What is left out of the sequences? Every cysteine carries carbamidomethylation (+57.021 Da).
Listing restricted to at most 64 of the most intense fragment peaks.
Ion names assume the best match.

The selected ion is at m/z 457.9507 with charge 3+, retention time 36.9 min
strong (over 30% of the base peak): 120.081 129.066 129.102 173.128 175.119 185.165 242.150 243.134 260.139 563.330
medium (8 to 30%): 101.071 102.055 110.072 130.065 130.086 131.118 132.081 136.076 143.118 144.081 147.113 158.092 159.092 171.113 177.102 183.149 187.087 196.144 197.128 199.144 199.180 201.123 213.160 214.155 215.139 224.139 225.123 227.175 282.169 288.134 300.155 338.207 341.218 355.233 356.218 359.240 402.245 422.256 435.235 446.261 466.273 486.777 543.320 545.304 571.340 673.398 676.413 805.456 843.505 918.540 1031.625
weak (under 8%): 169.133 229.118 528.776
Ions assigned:
y1 +K: 147.113
y3 +YR: 466.273
y4 +P: 563.330
y4²⁺: 282.169
y5 +L: 676.413
y6 +E: 805.456
y7 +L: 918.540
y8 +L: 1031.625
b2 +VL: 213.160
b3 +Q: 341.218
y1-H2O: 129.102
y1-NH3: 130.086
y9-H2O²⁺: 571.340
a2: 185.165
int. LLE-H2O: 338.207
int. LQL: 355.233
int. LLE: 356.218
Imm-Q: 101.071
Imm-E: 102.055
Imm-Y: 136.076
Interpretation: VLQLLELPYRK [secure]
Modifications: none
Theoretical neutral mass: 1370.8286 Da
Matched intensity: 38%
Cleavages seen: 8 of 10
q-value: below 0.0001
Protein match: Serine--tRNA ligase (serS, B6ENN5)
Species: Aliivibrio salmonicida
Measured neutral mass: 1370.830 Da

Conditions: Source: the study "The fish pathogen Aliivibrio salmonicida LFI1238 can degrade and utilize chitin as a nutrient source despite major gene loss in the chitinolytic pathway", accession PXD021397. Species sampled: Aliivibrio salmonicida LFI1238. Sample conditions: strain: LFI1238; medium: minimal medium with 1% beta-chitin as sole carbon source; time: mid-exponential phase. Cleavage enzyme: trypsin. Instrument = Q Exactive; fragmentation = HCD.